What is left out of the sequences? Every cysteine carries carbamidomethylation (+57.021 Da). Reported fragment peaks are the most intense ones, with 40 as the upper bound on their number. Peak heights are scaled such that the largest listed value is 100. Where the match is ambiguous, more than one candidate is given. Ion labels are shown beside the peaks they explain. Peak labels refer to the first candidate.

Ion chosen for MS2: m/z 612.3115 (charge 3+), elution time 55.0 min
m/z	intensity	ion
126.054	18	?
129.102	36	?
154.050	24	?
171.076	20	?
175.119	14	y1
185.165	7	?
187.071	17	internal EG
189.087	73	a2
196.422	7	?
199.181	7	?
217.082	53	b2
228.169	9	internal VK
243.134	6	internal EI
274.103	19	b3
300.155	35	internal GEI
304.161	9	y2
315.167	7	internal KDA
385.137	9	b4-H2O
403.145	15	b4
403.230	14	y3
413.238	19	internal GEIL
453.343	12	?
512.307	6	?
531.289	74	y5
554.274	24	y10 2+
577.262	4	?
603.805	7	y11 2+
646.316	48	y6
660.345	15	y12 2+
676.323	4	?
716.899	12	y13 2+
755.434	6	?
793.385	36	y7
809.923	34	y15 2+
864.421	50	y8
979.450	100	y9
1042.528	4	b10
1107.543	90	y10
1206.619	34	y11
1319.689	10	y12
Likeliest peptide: SEGEILVKDAFDGAVER, 99%
PTMs: none
Formula: C79H127N21O29
Backbone bonds with an ion: 14 of 16
Protein match: Proteasome subunit beta type-6 (SMACR_04232, A0A8S8ZPC5)
Organism: Sordaria macrospora
Precursor neutral mass: 1833.913 Da
Order taken from the database: S1-E2, G13-A14

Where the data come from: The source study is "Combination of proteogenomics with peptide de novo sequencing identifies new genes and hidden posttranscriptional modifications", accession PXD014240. organism=Sordaria macrospora. Sample details: strain: R19027 (wild type); genotype: wild type; genome: PRJNA391581; material: mycelium; time: 7 days; medium: BMM liquid medium; method: trypsin digestion, pH 8. Proteins were digested with trypsin.